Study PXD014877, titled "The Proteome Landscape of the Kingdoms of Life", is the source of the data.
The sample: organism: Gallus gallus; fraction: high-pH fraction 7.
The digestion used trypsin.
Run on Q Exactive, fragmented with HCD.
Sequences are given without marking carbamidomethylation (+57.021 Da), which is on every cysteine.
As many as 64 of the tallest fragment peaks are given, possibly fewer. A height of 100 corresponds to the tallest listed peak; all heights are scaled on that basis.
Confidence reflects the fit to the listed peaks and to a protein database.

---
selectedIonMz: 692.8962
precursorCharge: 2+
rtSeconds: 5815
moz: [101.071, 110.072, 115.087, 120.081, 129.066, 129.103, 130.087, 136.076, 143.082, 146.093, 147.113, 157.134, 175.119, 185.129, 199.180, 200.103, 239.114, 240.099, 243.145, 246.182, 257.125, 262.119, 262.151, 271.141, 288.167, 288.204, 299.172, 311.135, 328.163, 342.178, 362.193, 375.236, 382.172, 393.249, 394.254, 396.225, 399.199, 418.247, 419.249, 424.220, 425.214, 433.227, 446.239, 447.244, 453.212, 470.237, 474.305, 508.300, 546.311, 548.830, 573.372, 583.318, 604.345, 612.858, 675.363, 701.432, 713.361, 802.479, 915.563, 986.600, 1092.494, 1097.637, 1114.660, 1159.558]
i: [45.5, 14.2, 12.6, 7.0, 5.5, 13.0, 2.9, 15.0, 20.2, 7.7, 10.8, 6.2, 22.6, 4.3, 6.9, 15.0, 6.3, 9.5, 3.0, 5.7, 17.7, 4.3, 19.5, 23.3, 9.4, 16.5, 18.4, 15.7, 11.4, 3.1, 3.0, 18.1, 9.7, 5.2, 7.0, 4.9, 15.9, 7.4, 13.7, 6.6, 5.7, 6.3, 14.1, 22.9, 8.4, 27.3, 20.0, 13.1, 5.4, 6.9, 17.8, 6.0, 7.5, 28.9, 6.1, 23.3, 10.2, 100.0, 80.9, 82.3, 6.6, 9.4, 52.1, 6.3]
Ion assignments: imm. Q (101.071) | a2 (115.087) | b2 (143.082) | int AI-28 (157.134) | y1 (175.119) | int AI (185.129) | int AQ (200.103) | a3 (243.145) | int QQ (257.125) | y2 (262.151) | b3 (271.141) | int AQQ (328.163) | y3 (375.236) | b4-17 (382.172) | b4 (399.199) | b5-17 (453.212) | b5 (470.237) | y4 (474.305) | y10-18^2 (548.830) | y5 (573.372) | b6 (583.318) | y11-18^2 (612.858) | y6 (701.432) | y7 (802.479) | y8 (915.563) | y9 (986.600) | y10-17 (1097.637) | y10 (1114.660)
Putative peptide: AAQQAITQVVISR, confident, 99%
Elemental formula: C59H105N19O19 | Monoisotopic mass: 1383.7834 Da | Matched intensity: 69% | Backbone bonds with an ion: 11 of 12 | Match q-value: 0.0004 | Residues the ladder does not order: none